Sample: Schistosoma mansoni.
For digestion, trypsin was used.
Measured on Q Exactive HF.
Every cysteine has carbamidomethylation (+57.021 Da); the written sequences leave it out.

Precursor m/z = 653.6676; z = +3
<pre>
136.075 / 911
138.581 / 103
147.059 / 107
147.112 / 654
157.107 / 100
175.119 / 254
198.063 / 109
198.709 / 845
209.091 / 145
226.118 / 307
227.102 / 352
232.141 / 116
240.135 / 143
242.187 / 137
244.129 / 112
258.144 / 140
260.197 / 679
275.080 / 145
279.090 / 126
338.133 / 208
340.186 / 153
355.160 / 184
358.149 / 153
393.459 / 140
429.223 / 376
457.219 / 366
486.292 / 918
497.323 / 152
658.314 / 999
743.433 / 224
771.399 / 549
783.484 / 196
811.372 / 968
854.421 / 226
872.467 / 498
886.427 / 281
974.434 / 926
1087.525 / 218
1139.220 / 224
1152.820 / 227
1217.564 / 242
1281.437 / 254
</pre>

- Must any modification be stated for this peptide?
  The answer is no.

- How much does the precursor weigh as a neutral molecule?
  The calculation (m/z − 1.00728) × 3 returns 1957.981 Da.

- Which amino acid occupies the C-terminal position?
  Lysine [K].

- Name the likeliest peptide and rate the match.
  - VGYHPQEYIEKEPELK, high, 99%

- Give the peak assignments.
  136.075,imm Y
147.112,y1
209.091,internal EP-H2O
226.118,internal PQ
227.102,internal EP
240.135,internal EK-H2O
242.187,y2-H2O
258.144,internal EK
260.197,y2
340.186,internal PEL
355.160,internal PQE
358.149,internal GYH
429.223,a4
457.219,b4
486.292,y4
743.433,y6
811.372,b7
872.467,y7
974.434,b8
1087.525,b9

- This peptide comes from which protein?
  Alpha-1,4 glucan phosphorylase (A0A3Q0KNL7), residues 720 to 735.

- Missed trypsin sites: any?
  The sequence shows 1: after K11.